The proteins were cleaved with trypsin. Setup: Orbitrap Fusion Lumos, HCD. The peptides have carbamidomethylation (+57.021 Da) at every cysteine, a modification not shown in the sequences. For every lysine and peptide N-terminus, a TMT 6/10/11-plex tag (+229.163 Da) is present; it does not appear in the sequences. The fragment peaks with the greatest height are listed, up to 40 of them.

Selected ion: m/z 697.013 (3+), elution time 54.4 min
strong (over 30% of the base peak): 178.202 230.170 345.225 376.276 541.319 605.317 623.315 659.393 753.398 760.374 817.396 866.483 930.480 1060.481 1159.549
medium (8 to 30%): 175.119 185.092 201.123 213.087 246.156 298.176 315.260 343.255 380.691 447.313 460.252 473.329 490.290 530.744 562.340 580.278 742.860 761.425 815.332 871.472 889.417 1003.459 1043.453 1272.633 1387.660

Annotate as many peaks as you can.
175.119 [y1 +R]; 246.156 [y2 +A]; 345.225 [y3 +V]; 460.252 [y4 +D]; 623.315 [y5 +Y]; 760.374 [y6 +H]; 380.691 [y6²⁺]; 889.417 [y7 +E]; 1003.459 [y8 +N]; 1060.481 [y9 +G]; 530.744 [y9²⁺]; 1159.549 [y10 +V]; 580.278 [y10²⁺]; 1272.633 [y11 +I]; 1387.660 [y12 +N(deam)]; 742.860 [y13²⁺ +P]; 343.255 [b1 +I]; 490.290 [b2 +M(ox)]; 605.317 [b3 +D]; 817.396 [b5 +PN(deam)]; 930.480 [b6 +I]; 1043.453 [y9-NH3]; 541.319 [b3-CH4SO]; 753.398 [b5-CH4SO]; 866.483 [b6-CH4SO]; 315.260 [a1]; 185.092 [internal-DP-CO]; 213.087 [internal-DP]; 230.170 [intact tag]

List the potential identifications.
IM(ox)DPN(deam)IVGNEHYDVAR
Conf.: very strong, 99%

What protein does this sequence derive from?
ATP synthase F(1) complex catalytic subunit beta, mitochondrial (Atp5f1b, P56480), residues 407 to 422.